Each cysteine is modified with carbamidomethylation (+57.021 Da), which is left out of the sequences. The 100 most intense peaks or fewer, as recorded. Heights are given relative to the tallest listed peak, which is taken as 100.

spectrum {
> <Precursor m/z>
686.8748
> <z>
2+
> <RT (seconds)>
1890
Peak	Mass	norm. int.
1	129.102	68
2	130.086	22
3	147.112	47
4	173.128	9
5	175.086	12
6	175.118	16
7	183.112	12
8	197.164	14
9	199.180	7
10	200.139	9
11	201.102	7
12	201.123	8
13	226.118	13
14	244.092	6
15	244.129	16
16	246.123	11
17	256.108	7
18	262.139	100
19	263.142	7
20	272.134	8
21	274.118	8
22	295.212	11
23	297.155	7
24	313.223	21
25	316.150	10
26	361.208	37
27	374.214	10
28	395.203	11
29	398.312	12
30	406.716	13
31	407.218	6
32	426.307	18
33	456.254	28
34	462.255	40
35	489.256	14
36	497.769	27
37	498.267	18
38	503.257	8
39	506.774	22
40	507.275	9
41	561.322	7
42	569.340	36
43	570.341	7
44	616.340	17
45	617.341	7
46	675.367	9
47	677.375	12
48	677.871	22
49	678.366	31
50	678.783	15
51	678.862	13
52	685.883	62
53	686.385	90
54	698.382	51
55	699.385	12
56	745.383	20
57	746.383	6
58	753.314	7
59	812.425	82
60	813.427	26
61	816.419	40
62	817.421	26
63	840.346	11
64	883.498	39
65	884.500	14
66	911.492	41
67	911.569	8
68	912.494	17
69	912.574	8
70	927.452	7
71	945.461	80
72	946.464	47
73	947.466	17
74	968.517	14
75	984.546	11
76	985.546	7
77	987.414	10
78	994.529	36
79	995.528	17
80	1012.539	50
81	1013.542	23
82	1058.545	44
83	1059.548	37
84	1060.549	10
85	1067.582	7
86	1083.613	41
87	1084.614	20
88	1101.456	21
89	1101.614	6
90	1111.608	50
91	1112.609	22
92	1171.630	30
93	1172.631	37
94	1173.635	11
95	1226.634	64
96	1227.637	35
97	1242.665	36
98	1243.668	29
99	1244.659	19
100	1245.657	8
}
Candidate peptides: {"RDALLENVTVDK": 0.99}
Modified residues: none
Elemental formula: C58H101N17O21
Theoretical neutral mass: 1371.7358 Da
Precursor mass error: -0.5 ppm
Explained intensity: 56%
Protein match: Phosphoenolpyruvate carboxykinase (ATP) (pckA, A0A2D3L7E1)
Position in protein: 303-314
Taxon: Prevotella intermedia
Order not shown by the fragments: R1-D2, A3-L4
Labelled peaks: [(129.102, "y1-H2O"), (130.086, "y1-NH3"), (147.112, "y1"), (173.128, "internal VT-CO"), (183.112, "internal VT-H2O"), (201.123, "internal VT"), (244.092, "internal EN"), (244.129, "y2-H2O"), (262.139, "y2"), (263.142, "y2 M+1"), (272.134, "b2"), (316.150, "internal TVD"), (361.208, "y3"), (406.716, "b7²⁺"), (407.218, "b7²⁺ M+1"), (456.254, "b4"), (462.255, "y4"), (497.769, "b9-H2O²⁺"), (498.267, "b9-H2O²⁺ M+1"), (506.774, "b9²⁺"), (507.275, "b9²⁺ M+1"), (561.322, "y5"), (569.340, "b5"), (570.341, "b5 M+1"), (675.367, "y6"), (677.871, "precursor-H2O²⁺"), (678.366, "precursor-NH3²⁺"), (678.862, "precursor-NH3²⁺ M+1"), (698.382, "b6"), (699.385, "b6 M+1"), (812.425, "b7"), (813.427, "b7 M+1"), (883.498, "a8"), (884.500, "a8 M+1"), (911.492, "b8"), (912.494, "b8 M+1"), (984.546, "a9"), (985.546, "a9 M+1"), (994.529, "b9-H2O"), (995.528, "b9-H2O M+1"), (1012.539, "b9"), (1013.542, "b9 M+1"), (1083.613, "a10"), (1084.614, "a10 M+1"), (1101.614, "y10"), (1111.608, "b10"), (1112.609, "b10 M+1"), (1226.634, "b11"), (1227.637, "b11 M+1")]

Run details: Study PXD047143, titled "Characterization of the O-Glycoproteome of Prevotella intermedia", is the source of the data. Organism: Prevotella intermedia ATCC 25611 = DSM 20706. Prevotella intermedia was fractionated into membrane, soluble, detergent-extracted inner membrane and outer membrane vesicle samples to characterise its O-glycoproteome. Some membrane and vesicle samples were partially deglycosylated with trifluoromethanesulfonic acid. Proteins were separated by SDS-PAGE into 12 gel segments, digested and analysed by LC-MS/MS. Digestion protease: trypsin. Mass spectrometer used: Orbitrap Fusion Lumos.